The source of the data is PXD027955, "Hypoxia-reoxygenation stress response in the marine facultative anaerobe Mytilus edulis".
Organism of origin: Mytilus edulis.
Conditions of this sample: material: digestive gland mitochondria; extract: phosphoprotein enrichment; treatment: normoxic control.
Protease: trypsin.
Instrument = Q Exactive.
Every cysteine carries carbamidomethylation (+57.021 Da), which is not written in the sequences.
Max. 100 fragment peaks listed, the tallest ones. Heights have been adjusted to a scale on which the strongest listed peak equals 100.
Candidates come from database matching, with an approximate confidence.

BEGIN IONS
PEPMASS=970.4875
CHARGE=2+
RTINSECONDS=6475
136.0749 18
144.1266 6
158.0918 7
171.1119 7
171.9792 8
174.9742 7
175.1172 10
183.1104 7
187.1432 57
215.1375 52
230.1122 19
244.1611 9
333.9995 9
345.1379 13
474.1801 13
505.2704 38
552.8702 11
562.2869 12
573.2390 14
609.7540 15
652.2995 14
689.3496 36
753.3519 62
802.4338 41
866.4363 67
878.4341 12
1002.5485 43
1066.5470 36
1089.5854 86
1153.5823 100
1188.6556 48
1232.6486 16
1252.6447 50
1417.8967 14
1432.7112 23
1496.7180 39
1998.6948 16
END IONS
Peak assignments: 175.1172 [y1 +R]; 505.2704 [y4 +TQT]; 652.2995 [y5 +M[+15.9949]]; 753.3519 [y6 +T]; 866.4363 [y7 +L]; 1066.5470 [y9 +SL]; 1153.5823 [y10 +S]; 1252.6447 [y11 +V]; 1496.7180 [y13 +DE]; 215.1375 [b2 +TI]; 158.0918 [y1-NH3]; 689.3496 [y6-CH4SO]; 802.4338 [y7-CH4SO]; 1002.5485 [y9-CH4SO]; 1089.5854 [y10-CH4SO]; 1188.6556 [y11-CH4SO]; 1432.7112 [y13-CH4SO]; 187.1432 [a2]; 230.1122 [internal-TQ]; 345.1379 [internal-TQD]; 474.1801 [internal-TQDE]
Rank 1: TITQDEVSSLLTM[+15.9949]TQTR
Match confidence: 0.99
Elemental formula: C79H138N22O32S
Theoretical neutral mass: 1938.9568 Da
Explained intensity: 83%
Backbone bonds with an ion: 10 of 16
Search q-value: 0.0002
From protein: Transmembrane protein 214 (MEDL_34575, A0A8S3SJX2)
Protein positions: 110-126